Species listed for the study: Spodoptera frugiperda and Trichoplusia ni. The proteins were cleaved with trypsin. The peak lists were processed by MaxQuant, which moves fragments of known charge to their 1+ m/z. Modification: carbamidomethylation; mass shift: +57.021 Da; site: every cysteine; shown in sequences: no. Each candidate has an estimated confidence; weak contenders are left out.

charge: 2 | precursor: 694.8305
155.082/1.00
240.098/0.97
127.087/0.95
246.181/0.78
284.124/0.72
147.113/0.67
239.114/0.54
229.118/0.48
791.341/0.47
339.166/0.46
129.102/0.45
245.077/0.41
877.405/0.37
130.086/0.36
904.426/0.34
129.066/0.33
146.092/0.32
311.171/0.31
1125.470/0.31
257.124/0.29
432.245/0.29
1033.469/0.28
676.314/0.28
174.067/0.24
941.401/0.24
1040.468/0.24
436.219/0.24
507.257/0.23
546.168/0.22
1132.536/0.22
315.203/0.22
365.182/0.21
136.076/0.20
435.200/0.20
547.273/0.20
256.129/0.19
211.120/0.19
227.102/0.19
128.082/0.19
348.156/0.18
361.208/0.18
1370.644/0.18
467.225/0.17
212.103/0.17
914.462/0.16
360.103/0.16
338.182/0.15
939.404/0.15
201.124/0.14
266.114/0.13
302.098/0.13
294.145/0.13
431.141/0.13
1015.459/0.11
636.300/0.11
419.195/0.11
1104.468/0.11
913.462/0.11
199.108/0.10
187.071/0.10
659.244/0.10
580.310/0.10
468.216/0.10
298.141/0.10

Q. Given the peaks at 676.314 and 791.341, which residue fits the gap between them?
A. The match is aspartate (D): gap 115.027, residue mass 115.027.

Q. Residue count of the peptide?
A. 12 residues long.

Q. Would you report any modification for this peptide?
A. None.

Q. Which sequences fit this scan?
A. QQVEIDEDADVK
Match confidence: 99%

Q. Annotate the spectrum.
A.
y1-H2O 129.102
y1-NH3 130.086
y1 147.113
internal DA 187.071
internal VE-CO 201.124
internal VE 229.118
b2-H2O 239.114
b2-NH3 240.098
internal DE 245.077
y2 246.181
b2 257.124
internal DAD 302.098
b3-H2O 338.182
b3-NH3 339.166
internal DED 360.103
y3 361.208
internal DEDA 431.141
y4 432.245
b4-H2O 467.225
y5 547.273
b5-H2O 580.310
y6 676.314
y7 791.341
y8 904.426
b8-H2O 939.404
y9-H2O 1015.459
y9 1033.469
b10-H2O 1125.470
y10 1132.536

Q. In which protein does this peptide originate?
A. Ubiquilin-4 (LOC118273975, A0A9R0DBW1, Spodoptera frugiperda), residues 22 to 33; it is shared, with other genes numbering 2.

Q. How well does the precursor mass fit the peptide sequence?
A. We calculate m/z 694.8306, so the error is -0.2 ppm.

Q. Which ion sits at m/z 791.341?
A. The signal at m/z 791.341 corresponds to y7, namely the last 7 residues (DEDADVK), charge 1+.